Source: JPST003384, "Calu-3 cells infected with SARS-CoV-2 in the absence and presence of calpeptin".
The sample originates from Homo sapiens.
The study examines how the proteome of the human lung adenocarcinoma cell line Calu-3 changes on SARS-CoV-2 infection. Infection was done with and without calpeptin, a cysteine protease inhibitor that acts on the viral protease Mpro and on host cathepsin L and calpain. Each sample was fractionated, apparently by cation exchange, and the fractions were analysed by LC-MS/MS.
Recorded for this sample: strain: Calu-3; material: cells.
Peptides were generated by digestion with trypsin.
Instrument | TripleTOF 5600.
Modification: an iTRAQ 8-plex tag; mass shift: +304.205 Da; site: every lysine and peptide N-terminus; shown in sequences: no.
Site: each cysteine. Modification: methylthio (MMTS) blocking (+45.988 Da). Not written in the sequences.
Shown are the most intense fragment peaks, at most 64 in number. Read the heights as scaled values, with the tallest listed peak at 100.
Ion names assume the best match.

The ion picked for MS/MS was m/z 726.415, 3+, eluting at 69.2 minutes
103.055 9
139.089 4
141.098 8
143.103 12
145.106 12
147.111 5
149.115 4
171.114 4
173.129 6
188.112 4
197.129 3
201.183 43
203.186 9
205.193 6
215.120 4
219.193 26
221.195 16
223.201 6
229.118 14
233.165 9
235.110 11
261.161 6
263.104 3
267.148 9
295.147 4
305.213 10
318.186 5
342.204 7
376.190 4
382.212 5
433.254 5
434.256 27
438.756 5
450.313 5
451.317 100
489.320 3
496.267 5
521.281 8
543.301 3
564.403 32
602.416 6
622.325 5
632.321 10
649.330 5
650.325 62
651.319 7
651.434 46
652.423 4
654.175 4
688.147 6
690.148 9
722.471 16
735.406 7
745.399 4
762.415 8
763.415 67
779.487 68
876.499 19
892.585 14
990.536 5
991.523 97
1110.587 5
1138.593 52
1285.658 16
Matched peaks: y1 = 451.317, y2 = 564.403, y3 = 651.434, y4 = 722.471, y5 = 779.487, y6 = 892.585, b1 = 434.256, b2 = 521.281, b3 = 650.325, b4 = 763.415, b5 = 876.499, b6 = 991.523, b7 = 1138.593, b8 = 1285.658, b3-H2O = 632.321, b4-H2O = 745.399, a3 = 622.325, int. LG = 171.114, int. ID = 229.118, int. FL-CO = 233.165, int. DF-CO = 235.110, int. FL = 261.161, int. DF = 263.104, int. IID = 342.204, whole tag = 305.213
Candidates: {"ESEIIDFFLGASLK": "99%"}
Elemental formula: C87[13C]14H161N21[15N]2O29 | Theoretical neutral mass: 2176.2241 Da | Cleavages seen: 13 of 13 | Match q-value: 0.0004 | Protein: Small ribosomal subunit protein uS5 (RPS2, P15880) | Residues: 90-103 | Measured neutral mass: 2176.223 Da